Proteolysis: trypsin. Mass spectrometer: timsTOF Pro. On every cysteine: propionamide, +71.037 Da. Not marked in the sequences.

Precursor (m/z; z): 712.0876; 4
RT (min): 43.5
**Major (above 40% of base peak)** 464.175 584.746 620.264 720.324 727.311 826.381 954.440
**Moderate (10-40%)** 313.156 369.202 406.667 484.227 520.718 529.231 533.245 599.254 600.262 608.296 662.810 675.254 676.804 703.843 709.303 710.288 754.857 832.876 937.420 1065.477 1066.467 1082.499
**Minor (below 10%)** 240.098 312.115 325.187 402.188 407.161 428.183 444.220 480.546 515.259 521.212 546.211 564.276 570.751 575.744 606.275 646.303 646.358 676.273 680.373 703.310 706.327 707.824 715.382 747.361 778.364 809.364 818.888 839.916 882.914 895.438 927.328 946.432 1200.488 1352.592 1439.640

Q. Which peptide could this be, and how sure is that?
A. HCAYEHDIQALSPQVQQVQDDGHR, very strong

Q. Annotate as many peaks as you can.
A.
  312.115 b2
  325.187 int(PQV)
  369.202 y3
  406.667 b6²⁺
  464.175 b7²⁺
  480.546 b12³⁺
  484.227 y4
  520.718 b8²⁺
  533.245 y9-NH3²⁺
  546.211 b4
  575.744 b9-H2O²⁺
  584.746 b9²⁺
  599.254 y5
  620.264 b10²⁺
  646.303 y11-H2O²⁺
  675.254 b5
  676.804 b11²⁺
  680.373 int(PQVQQV)
  703.843 y12²⁺
  707.824 p-NH3⁴⁺
  709.303 y6-H2O
  710.288 y6-NH3
  720.324 b12²⁺
  727.311 y6
  747.361 y13²⁺
  809.364 y7-NH3
  826.381 y7
  832.876 b14²⁺
  937.420 y8-NH3
  946.432 b16²⁺
  954.440 y8
  1065.477 y9-NH3
  1082.499 y9
  1352.592 b11
  1439.640 b12

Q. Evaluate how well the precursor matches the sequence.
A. Taking 712.0822 as the calculated m/z, the error equals +7.6 ppm.

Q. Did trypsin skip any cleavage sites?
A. No.